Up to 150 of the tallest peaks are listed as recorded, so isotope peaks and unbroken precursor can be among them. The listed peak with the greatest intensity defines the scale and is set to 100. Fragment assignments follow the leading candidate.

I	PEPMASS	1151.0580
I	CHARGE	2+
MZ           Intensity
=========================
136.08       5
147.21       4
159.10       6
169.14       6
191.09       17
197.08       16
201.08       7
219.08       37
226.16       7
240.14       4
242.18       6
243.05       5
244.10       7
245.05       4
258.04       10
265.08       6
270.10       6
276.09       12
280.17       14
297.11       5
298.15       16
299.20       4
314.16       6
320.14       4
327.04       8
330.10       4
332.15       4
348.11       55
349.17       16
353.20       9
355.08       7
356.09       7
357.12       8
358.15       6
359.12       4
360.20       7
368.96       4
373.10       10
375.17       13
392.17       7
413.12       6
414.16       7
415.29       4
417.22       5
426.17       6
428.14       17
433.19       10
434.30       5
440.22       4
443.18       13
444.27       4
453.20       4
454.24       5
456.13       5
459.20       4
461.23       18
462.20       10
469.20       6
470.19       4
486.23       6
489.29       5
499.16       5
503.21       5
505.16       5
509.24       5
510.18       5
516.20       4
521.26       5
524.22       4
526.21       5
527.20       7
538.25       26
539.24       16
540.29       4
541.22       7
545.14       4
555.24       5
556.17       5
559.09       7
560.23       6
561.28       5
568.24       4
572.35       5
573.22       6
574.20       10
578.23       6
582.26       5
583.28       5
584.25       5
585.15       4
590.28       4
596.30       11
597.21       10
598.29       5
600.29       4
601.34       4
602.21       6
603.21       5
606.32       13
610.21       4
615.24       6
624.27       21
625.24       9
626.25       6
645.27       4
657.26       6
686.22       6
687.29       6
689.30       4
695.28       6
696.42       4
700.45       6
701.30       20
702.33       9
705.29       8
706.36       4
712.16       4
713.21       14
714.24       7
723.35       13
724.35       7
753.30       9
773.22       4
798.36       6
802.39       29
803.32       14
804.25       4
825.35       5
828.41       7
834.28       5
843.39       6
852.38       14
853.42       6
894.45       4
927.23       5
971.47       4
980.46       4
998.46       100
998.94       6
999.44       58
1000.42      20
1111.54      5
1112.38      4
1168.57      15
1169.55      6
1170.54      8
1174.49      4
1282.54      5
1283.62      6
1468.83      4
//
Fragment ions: 147.21: y1 +K, 276.09: y2 +E, 375.17: y3 +V, 538.25: y4 +Y, 701.30: y5 +Y, 802.39: y6 +T, 998.46: y8 +PV, 1111.54: y9 +I, 1168.57: y10 +G, 1282.54: y11 +N, 219.08: b2 +FA, 348.11: b3 +E, 461.23: b4 +I, 258.04: y2-H2O, 357.12: y3-H2O, 521.26: y4-NH3, 980.46: y8-H2O, 201.08: b2-H2O, 330.10: b3-H2O, 443.18: b4-H2O, 686.22: b6-H2O, 687.29: b6-NH3, 191.09: a2, 320.14: a3, 433.19: a4, 136.08: Y immonium, 159.10: W immonium, 444.27: b4-H2O 13C, 702.33: y5 13C, 803.32: y6 13C, 1112.38: y9 13C, 1169.55: y10 13C
Leading candidate: FAEIQDEWNGIPVTYYVEK (confident)
Formula: C108H153N23O33 | Monoisotopic mass: 2300.1001 Da | Matched intensity: 37% | Cleavages seen: 13 of 18 | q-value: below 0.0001 | Measured neutral mass: 2300.101 Da | Order taken from the database: F1-A2, Q5-W8, P12-V13

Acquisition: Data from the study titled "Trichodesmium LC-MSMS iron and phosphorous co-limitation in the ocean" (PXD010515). Organism of origin: Trichodesmium erythraeum IMS101. Proteins were cut into peptides with trypsin. Recorded on Orbitrap Fusion. Fragment masses are of low resolution, good to about 0.5 m/z.